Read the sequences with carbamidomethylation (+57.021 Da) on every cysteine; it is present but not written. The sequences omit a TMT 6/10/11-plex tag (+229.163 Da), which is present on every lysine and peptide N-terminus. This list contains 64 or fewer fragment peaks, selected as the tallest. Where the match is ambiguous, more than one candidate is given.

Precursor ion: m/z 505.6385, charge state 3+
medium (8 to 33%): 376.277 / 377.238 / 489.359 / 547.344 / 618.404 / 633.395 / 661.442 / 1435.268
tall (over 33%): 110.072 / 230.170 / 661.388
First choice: FVANHVELK (high)
Modified residues: only the fixed ones | Elemental formula: C65[13C]8H117N15[15N]2O17 | Calculated mass: 1513.9022 Da | Error: -5.7 ppm | Share of listed intensity explained: 93% | Cleavages seen: 6 of 8 | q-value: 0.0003
Marked peaks: y1 (376.277), y2 (489.359), y3 (618.404), b1 (377.238), b3 (547.344), b4 (661.388), a4 (633.395), H immonium (110.072), intact tag (230.170)

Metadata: The specimen is from Danio rerio. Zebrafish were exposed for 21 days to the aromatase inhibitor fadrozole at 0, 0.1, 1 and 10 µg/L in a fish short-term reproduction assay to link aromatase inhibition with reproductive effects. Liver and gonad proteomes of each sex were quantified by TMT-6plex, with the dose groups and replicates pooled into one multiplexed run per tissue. The sample: material: testis; time: 21 days exposure. Proteolytic enzyme: trypsin. Source instrument: Q Exactive.